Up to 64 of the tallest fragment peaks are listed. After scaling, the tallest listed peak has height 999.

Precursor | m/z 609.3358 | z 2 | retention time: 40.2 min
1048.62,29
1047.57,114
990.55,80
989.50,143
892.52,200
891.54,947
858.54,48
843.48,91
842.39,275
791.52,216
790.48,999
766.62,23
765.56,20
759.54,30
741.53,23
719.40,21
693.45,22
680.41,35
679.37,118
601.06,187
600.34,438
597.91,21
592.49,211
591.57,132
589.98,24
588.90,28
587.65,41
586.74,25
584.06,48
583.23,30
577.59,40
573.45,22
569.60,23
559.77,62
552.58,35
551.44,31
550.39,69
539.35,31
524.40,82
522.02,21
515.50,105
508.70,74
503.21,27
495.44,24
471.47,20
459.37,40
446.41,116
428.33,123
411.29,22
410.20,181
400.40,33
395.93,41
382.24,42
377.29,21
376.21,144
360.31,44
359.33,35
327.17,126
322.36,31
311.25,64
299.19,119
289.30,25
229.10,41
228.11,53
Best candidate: VAGVTPSFVANR 0.99
PTMs: none
Calculated monoisotopic mass: 1216.6564 Da
Precursor mass error: +0.5 ppm
Intensity explained: 62%
Backbone bonds with an ion: 8 of 11
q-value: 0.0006
Order taken from the database: V1-A2, S7-F8, N11-R12
Fragment ions:
y2+ 289.30
y3+ 360.31
y4+ 459.37
y6+ 693.45
y7+ 790.48
y8+ 891.54
y8++ 446.41
y10+ 1047.57
y10++ 524.40
b3+ 228.11
b4+ 327.17
b5+ 428.33
b8+ 759.54
b9+ 858.54
y10-H2O++ 515.50
b5-H2O+ 410.20
a4+ 299.19
precursor-H2O++ 600.34
y7+ M+1 791.52
y8+ M+1 892.52
y10+ M+1 1048.62

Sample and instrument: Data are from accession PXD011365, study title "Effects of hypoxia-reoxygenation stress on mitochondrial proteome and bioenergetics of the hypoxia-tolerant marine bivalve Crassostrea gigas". Source species: Magallana gigas. Sample details: material: gill mitochondria. The proteins were cleaved with trypsin. MS/MS fragmentation: CID. MS2 resolution: low (0.5 m/z tolerance).